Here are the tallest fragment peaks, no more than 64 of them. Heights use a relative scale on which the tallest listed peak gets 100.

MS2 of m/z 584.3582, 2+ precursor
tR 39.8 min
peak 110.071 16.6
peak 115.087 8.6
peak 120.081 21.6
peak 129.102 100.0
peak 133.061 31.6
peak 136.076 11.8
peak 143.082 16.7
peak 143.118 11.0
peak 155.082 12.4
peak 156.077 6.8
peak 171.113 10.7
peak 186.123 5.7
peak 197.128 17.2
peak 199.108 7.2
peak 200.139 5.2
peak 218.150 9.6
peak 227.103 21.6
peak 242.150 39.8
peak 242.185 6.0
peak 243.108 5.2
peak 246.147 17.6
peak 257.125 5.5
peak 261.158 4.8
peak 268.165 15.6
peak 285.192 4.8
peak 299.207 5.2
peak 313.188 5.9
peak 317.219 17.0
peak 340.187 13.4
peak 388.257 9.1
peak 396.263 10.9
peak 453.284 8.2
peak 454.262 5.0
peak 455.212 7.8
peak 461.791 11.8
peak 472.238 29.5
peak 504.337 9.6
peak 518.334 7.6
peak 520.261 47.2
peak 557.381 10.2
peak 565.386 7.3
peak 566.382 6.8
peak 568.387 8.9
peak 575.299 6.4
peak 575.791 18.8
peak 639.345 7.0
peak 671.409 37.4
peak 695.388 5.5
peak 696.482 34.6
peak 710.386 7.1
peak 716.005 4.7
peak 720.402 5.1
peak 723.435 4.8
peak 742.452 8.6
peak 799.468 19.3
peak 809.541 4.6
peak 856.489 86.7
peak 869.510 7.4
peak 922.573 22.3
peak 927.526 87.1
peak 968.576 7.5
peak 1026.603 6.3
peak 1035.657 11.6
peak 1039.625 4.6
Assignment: KAVGKVIPELN
P(correct): 0.50
Other candidates: KAVGKVLPELN (confidence 0.50)
Leucine and isoleucine cannot be told apart here.
Observed mass: 1166.702 Da
Fragment annotation under the best match: y1+ 133.061; y2+ 246.147; y4+ 472.238; y8+ 869.510; y9+ 968.576; y10+ 1039.625; b2+ 200.139; b3+ 299.207; b7+ 696.482; b9+ 922.573; b9++ 461.791; b10+ 1035.657; b10++ 518.334; y4-NH3+ 455.212; b6-H2O+ 565.386; b8-H2O++ 388.257; b9-NH3++ 453.284; int(VGK) 285.192; int(IPE) 340.187

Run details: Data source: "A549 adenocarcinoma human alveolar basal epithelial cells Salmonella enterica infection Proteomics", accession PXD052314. The study covers Escherichia coli and Homo sapiens. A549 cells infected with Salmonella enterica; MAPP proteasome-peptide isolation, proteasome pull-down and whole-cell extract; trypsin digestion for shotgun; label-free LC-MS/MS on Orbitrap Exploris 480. The sample: strain: A549; material: cells. No protease was added before measurement. The mass spectrometer used was Orbitrap Exploris 480, with HCD as the fragmentation method.